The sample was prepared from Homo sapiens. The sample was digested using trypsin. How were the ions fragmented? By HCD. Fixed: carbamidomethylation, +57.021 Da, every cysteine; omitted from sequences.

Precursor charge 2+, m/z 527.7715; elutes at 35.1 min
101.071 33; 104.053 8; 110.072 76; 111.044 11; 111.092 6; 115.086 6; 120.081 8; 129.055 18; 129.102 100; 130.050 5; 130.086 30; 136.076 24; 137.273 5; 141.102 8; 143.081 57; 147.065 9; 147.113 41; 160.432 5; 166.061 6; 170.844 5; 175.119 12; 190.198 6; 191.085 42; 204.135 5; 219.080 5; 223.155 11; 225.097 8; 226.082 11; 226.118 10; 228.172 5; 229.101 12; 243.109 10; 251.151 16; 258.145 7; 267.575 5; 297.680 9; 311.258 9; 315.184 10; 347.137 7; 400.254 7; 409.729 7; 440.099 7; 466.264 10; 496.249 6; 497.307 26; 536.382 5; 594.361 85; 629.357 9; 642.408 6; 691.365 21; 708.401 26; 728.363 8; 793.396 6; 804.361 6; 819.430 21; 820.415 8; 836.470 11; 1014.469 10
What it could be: {"SMQNPPGPVK": 0.99}
Chemical formula: C45H75N13O14S | Error: +0.7 ppm | Intensity explained: 48%
Peak assignments:
147.113	y1 +K
400.254	y4 +GPV
497.307	y5 +P
594.361	y6 +P
297.680	y6^2
708.401	y7 +N
836.470	y8 +Q
219.080	b2 +SM
347.137	b3 +Q
129.102	y1-18
130.086	y1-17
228.172	y2-18
819.430	y8-17
191.085	a2
101.071	imm(Q)
104.053	imm(M)